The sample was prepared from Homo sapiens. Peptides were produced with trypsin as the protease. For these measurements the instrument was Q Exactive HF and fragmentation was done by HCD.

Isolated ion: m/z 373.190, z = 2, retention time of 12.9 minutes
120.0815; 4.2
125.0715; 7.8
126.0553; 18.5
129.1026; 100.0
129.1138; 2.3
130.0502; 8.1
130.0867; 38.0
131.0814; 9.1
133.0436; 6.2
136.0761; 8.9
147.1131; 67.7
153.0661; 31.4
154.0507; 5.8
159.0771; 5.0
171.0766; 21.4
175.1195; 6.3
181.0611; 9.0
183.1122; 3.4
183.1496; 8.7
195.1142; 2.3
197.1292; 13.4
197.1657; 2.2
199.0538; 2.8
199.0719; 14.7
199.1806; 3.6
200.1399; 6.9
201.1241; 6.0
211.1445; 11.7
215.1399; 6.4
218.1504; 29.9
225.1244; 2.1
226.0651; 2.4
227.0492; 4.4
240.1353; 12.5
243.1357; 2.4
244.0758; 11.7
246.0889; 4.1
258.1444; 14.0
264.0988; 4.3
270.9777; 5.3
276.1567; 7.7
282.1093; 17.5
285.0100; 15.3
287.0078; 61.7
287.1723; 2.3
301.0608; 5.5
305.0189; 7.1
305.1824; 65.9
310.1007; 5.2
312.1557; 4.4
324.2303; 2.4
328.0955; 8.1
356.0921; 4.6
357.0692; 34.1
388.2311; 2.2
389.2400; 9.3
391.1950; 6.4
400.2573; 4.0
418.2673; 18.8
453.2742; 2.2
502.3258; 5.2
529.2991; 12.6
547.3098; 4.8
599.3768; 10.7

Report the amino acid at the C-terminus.
Lysine [K].

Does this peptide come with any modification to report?
Yes, it has cyclisation to pyroglutamate on the N-terminus.

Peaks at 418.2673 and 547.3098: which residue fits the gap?
The gap amounts to 129.0425; the matching residue is glutamate (E) at residue mass 129.0426.

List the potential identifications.
[Gln->pyro-Glu]-QSELSAK, probability 99%

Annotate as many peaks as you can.
- y1-H2O, 129.1026
- y1, 147.1131
- y3, 305.1824
- y1-NH3, 130.0867
- y2, 218.1504
- a2, 171.0766
- y4, 418.2673
- b2, 199.0719
- y5-H2O, 529.2991
- b2-H2O, 181.0611
- y2-H2O, 200.1399
- y2-NH3, 201.1241
- b3-H2O, 310.1007
- y5, 547.3098
- y4-H2O, 400.2573
- y3-H2O, 287.1723

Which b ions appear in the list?
b2.

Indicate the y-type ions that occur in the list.
y1, y2, y3, y4 and y5.

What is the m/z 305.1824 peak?
At m/z 305.1824: y3, corresponding to the last 3 residues (SAK), charge 1+.